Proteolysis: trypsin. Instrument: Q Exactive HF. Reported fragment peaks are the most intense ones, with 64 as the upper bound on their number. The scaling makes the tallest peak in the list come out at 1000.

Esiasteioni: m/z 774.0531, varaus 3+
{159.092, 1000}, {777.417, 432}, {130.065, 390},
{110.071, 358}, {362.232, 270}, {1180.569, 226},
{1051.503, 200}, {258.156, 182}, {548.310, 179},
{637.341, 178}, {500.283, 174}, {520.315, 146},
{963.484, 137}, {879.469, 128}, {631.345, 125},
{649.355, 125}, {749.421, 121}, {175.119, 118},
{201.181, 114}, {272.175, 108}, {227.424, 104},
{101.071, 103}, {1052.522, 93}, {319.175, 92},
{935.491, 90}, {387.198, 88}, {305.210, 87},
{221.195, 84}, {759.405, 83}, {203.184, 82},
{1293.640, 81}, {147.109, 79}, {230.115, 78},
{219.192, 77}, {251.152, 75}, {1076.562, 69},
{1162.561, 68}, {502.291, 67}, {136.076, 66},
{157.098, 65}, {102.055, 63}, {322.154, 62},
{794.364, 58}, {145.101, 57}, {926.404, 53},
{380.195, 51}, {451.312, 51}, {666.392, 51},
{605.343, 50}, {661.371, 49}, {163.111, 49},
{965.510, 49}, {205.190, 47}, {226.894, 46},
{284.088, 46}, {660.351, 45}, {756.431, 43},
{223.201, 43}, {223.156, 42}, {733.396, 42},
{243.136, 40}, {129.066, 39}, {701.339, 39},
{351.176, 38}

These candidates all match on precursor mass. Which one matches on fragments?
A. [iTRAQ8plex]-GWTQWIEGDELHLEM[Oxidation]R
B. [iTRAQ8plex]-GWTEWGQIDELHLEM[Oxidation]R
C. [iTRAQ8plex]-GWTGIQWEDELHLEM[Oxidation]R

Option A: [iTRAQ8plex]-GWTQWIEGDELHLEM[Oxidation]R. The b and y ions that match come to 11 for A, 8 for B and 8 for C.

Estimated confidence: 90%
Ions assigned: Imm-Q 101.071 | Imm-E 102.055 | Imm-H 110.071 | Imm-W 159.092 | y1 175.119 | int. TQ 230.115 | y2-CH4SO 258.156 | intact tag 305.210 | y5-CH4SO++ 319.175 | y2 322.154 | y5++ 351.176 | b1 362.232 | y3-CH4SO 387.198 | y4-CH4SO 500.283 | a2 520.315 | b2 548.310 | b3-H2O 631.345 | y5-CH4SO 637.341 | b3 649.355 | y5 701.339 | a4 749.421 | b4-H2O 759.405 | b4 777.417 | y7-CH4SO 879.469 | b13++ 935.491 | b5 963.484 | b6 1076.562 | y11-CH4SO 1293.640